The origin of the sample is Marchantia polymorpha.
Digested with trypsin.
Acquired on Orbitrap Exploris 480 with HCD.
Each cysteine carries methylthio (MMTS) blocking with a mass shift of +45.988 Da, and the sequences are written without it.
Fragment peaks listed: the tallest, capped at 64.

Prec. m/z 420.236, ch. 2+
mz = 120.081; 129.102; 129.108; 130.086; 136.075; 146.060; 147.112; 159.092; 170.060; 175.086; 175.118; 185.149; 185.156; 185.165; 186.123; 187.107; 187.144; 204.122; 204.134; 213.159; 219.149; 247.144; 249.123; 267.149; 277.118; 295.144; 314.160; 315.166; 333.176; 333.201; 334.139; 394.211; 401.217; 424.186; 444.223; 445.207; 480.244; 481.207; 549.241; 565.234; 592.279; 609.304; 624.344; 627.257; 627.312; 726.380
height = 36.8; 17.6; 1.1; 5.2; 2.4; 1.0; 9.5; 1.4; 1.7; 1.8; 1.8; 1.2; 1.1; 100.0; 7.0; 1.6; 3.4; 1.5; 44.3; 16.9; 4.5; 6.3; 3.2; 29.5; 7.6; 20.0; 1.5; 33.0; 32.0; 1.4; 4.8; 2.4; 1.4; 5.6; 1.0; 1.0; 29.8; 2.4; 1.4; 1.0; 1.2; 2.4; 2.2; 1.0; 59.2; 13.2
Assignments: 120.081 [F immonium], 129.102 [y1-H2O], 130.086 [y1-NH3], 147.112 [y1], 185.165 [a2], 186.123 [y2-H2O], 187.107 [y2-NH3], 204.134 [y2], 213.159 [b2], 219.149 [internal VF-CO], 247.144 [internal VF], 249.123 [internal FE-CO], 267.149 [internal FF-CO], 277.118 [internal FE], 295.144 [internal FF], 314.160 [y5++], 315.166 [y3-H2O], 333.176 [y3], 334.139 [internal FEG], 394.211 [internal VFF], 424.186 [internal FFE], 480.244 [y4], 481.207 [internal FFEG], 609.304 [y5-H2O], 627.312 [y5], 726.380 [y6]
Interpretation: LVFFEGK (0.99)
Calculated monoisotopic mass: 838.4589 Da
Share of listed intensity explained: 94%
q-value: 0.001
Precursor neutral mass: 838.457 Da